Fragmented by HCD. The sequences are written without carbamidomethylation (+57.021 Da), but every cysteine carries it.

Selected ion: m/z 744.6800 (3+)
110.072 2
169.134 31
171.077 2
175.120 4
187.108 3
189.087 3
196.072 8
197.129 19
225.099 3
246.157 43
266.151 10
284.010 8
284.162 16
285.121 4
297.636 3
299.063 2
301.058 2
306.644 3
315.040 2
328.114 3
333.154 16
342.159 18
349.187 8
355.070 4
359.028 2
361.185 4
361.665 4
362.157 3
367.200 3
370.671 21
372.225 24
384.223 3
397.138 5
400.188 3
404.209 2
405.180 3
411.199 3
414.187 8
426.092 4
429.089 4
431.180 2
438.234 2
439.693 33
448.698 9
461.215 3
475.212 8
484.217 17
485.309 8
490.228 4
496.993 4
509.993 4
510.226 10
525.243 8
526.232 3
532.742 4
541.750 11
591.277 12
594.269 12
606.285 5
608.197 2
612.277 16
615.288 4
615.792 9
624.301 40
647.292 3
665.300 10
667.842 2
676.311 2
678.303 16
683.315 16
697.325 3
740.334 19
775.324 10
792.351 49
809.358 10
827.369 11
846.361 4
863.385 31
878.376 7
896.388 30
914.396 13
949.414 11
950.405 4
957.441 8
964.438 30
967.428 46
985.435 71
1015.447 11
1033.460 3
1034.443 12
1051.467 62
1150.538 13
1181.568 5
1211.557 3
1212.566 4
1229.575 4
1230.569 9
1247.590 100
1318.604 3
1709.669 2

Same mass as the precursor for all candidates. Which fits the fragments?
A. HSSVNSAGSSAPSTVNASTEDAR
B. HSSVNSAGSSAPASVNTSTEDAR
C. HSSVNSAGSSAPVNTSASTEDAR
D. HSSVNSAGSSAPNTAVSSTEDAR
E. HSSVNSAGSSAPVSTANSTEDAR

Answer: E
The b and y ion matches total 25 for A, 24 for B, 27 for C, 24 for D and 29 for E.

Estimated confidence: 0.99
Marked peaks:
| m/z | ion |
|---|---|
| 110.072 | Imm-H |
| 169.134 | internal PV-CO |
| 171.077 | internal ST-H2O |
| 175.120 | y1 |
| 187.108 | internal SV |
| 189.087 | internal ST |
| 197.129 | internal PV |
| 225.099 | b2 |
| 246.157 | y2 |
| 266.151 | internal PVS-H2O |
| 284.162 | internal PVS |
| 297.636 | b6-H2O^2+ |
| 306.644 | b6^2+ |
| 333.154 | b7-H2O^2+ |
| 342.159 | b7^2+ |
| 361.185 | y3 |
| 361.665 | b8-H2O^2+ |
| 362.157 | b8-NH3^2+ |
| 370.671 | b8^2+ |
| 405.180 | b9-H2O^2+ |
| 411.199 | b4 |
| 414.187 | b9^2+ |
| 448.698 | b10-H2O^2+ |
| 484.217 | b11-H2O^2+ |
| 490.228 | y4 |
| 525.243 | b5 |
| 526.232 | y10^2+ |
| 532.742 | b12-H2O^2+ |
| 541.750 | b12^2+ |
| 591.277 | y5 |
| 594.269 | b6-H2O |
| 612.277 | b6 |
| 615.288 | y12-H2O^2+ |
| 615.792 | y12-NH3^2+ |
| 624.301 | y12^2+ |
| 665.300 | b7-H2O |
| 676.311 | b15-H2O^2+ |
| 678.303 | y6 |
| 683.315 | b7 |
| 740.334 | b8 |
| 775.324 | y7-NH3 |
| 792.351 | y7 |
| 809.358 | b9-H2O |
| 827.369 | b9 |
| 846.361 | y8-NH3 |
| 863.385 | y8 |
| 896.388 | b10-H2O |
| 914.396 | b10 |
| 957.441 | a11 |
| 964.438 | y9 |
| 967.428 | b11-H2O |
| 985.435 | b11 |
| 1033.460 | y10-H2O |
| 1034.443 | y10-NH3 |
| 1051.467 | y10 |
| 1150.538 | y11 |
| 1181.568 | b13 |
| 1229.575 | y12-H2O |
| 1230.569 | y12-NH3 |
| 1247.590 | y12 |